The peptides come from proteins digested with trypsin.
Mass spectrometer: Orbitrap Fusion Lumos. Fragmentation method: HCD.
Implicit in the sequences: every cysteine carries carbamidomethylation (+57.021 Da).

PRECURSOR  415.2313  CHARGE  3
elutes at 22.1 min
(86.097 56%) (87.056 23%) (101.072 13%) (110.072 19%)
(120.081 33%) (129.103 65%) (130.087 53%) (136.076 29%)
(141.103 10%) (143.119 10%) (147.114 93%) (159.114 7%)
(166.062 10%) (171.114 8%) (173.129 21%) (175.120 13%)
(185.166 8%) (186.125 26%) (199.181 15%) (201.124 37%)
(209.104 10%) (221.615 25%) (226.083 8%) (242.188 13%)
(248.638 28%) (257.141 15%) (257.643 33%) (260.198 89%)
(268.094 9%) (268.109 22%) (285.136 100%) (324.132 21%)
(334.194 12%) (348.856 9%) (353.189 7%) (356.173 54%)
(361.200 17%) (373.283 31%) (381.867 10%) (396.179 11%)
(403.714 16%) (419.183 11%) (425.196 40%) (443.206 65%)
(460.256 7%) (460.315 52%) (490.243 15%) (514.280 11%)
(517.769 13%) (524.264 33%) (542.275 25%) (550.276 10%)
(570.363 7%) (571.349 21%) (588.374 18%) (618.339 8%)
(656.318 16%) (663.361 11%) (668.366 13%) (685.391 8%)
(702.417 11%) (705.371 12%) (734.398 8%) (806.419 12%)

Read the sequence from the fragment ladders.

The 3+ precursor ion, m/z 415.2313, has neutral mass 1242.672 Da.

y ladder, starting at 19.018 for water plus a proton, read from the C-terminus:
y1 147.114: +128.096 = K
y2 260.198: +113.084 = L/I
y3 373.283: +113.085 = L/I
y4 460.315: +87.032 = S
y5 588.374: +128.059 = Q
y6 702.417: +114.043 = N
The last y ion falls 541.26 short of MH+, which corresponds to an unread stretch

b series, read from the N-terminus, beginning at a proton (1.007):
b2 285.136: +284.129 = possibly F + H (order not shown)
b3 356.173: +71.037 = A
b4 443.206: +87.033 = S
b5 542.275: +99.069 = V
b6 656.318: +114.043 = N

These steps get as far as [gap 284.129]ASVNQSLLK, leaving the gaps open. I and L are not distinguished.

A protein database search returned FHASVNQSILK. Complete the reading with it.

The gap of 284.129 is FH, calculated 284.127.
The peptide's calculated mass is 1242.672 Da.

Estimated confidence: confident
Interpreted peaks: 147.114 is y1 +K; 260.198 is y2 +L; 373.283 is y3 +I; 460.315 is y4 +S; 588.374 is y5 +Q; 702.417 is y6 +N; 285.136 is b2 +FH; 356.173 is b3 +A; 443.206 is b4 +S; 542.275 is b5 +V; 656.318 is b6 +N; 129.103 is y1-H2O; 130.087 is y1-NH3; 242.188 is y2-H2O; 570.363 is y5-H2O; 571.349 is y5-NH3; 685.391 is y6-NH3; 425.196 is b4-H2O; 524.264 is b5-H2O; 257.141 is a2; 514.280 is a5; 173.129 is int. SI-CO; 201.124 is int. SI; 209.104 is int. HA; 86.097 is Imm-L/I; 87.056 is Imm-N; 101.072 is Imm-Q; 110.072 is Imm-H; 120.081 is Imm-F